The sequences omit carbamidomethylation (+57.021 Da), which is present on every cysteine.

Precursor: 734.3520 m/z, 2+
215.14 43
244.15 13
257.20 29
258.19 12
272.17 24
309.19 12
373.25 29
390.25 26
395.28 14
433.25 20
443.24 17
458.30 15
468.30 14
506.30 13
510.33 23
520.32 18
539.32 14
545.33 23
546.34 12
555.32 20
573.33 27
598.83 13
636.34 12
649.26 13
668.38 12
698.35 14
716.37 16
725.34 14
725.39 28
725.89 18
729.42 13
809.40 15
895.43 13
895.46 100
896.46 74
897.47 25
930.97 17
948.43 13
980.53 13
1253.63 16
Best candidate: DVGSTIPYDFPEK (99%)
Formula: C67H98N14O23; Precursor error: -2.4 ppm; Explained intensity: 54%; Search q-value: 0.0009; Measured neutral mass: 1466.689 Da; Order not shown by the fragments: D1-V2, S4-I6, P7-D9, P11-K13
Peaks accounted for: 895.46 (y7) | 896.46 (y7+i) | 215.14 (b2) | 373.25 (y3) | 725.39 (precursor-H2O²⁺) | 573.33 (b6) | 272.17 (b3) | 545.33 (a6) | 555.32 (b6-H2O or y9²⁺) | 520.32 (y4) | 443.24 (b5-NH3) | 1253.63 (y11) | 244.15 (a3) | 598.83 (y10²⁺) | 948.43 (b9)

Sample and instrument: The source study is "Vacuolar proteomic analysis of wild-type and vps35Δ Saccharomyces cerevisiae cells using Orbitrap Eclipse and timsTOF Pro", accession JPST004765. Organism: Saccharomyces cerevisiae. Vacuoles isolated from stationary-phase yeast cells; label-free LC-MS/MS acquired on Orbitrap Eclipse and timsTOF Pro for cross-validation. Sample conditions: strain: BY4741; material: isolated vacuoles; genotype: vps35 deletion; time: stationary phase. Protein cleavage by trypsin. Fragment masses are of low resolution, good to about 0.5 m/z.